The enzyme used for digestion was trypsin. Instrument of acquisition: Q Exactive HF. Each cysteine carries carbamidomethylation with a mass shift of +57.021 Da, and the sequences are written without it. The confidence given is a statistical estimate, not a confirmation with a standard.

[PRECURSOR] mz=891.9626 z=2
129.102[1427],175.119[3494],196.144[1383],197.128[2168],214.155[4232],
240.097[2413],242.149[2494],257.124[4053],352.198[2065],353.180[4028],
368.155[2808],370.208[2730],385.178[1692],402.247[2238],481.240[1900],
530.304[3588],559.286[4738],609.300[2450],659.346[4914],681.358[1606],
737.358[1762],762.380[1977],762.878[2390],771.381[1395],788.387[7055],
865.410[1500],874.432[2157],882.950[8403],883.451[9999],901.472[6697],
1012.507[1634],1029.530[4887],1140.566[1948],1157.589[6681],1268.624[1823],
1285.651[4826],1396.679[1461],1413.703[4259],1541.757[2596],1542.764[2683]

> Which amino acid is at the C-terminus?
The residue is arginine (R).

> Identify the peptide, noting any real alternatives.
QIQQQQQLEEQNIR [almost certain, 99%]

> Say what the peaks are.
y1 at 175.119, y3 at 402.247, y4 at 530.304, y5 at 659.346, y6 at 788.387, y7 at 901.472, y8 at 1029.530, y9 at 1157.589, y10 at 1285.651, y11 at 1413.703, y12 at 1541.757, y12²⁺ at 771.381, b2 at 242.149, b3 at 370.208, y8-NH3 at 1012.507, y9-NH3 at 1140.566, y10-NH3 at 1268.624, y11-NH3 at 1396.679, y12-H2O²⁺ at 762.380, y12-NH3²⁺ at 762.878, b3-H2O at 352.198, b3-NH3 at 353.180, b4-NH3 at 481.240, b5-NH3 at 609.300, b6-NH3 at 737.358, b7-NH3 at 865.410, a2 at 214.155, precursor-H2O²⁺ at 882.950, precursor-NH3²⁺ at 883.451, internal QQ at 257.124, y12 M+1 at 1542.764

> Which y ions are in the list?
y1, y3, y4, y5, y6, y7, y8, y9, y10, y11 and y12.